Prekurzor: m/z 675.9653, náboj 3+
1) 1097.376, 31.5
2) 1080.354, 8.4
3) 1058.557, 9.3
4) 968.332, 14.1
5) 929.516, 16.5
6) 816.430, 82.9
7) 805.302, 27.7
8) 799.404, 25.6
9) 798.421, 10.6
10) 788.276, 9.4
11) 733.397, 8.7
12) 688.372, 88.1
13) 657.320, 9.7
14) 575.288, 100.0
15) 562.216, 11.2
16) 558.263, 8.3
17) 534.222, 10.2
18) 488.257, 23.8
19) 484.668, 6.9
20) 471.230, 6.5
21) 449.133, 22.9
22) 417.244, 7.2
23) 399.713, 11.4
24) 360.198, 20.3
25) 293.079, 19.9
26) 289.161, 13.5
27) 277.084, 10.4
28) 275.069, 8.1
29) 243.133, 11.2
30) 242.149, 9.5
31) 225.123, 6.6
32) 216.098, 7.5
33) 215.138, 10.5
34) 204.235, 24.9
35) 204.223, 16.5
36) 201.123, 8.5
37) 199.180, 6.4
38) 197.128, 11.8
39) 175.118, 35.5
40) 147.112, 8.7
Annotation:
  175.118 y1 +R
  289.161 y2 +N
  360.198 y3 +A
  488.257 y4 +Q
  575.288 y5 +S
  688.372 y6 +L
  816.430 y7 +Q
  929.516 y8 +I
  1058.557 y9 +E
  277.084 b2 +M[Oxidation]E
  449.133 b4 +GD
  562.216 b5 +L
  805.302 b7 +NE
  968.332 b8 +M[Dioxidation]
  1097.376 b9 +E
  471.230 y4-NH3
  558.263 y5-NH3
  798.421 y7-H2O
  799.404 y7-NH3
  399.713 y7-H2O++
  788.276 b7-NH3
  1080.354 b9-NH3
  534.222 a5
  201.123 internal LS
  215.138 internal EI-CO
  216.098 internal SQ
  225.123 internal EI-H2O
  242.149 internal IQ
  243.133 internal EI
  275.069 internal EM[Dioxidation]-H2O
  293.079 internal EM[Dioxidation]
Peptide matches:
1) M[Oxidation]EGDLNEM[Dioxidation]EIQLSQANR [90%]
Formula: C79H132N24O34S2 | Error: -1.9 ppm | Bond coverage: 13 of 16 | Neutral mass: 2024.874 Da

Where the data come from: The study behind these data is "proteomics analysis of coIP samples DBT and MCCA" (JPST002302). Sample species: Mus musculus. Conditions of this sample: genotype: wild type; treatment: anti-MCCA antibody pull-down. Proteolysis: trypsin. These are HCD spectra acquired on Q Exactive.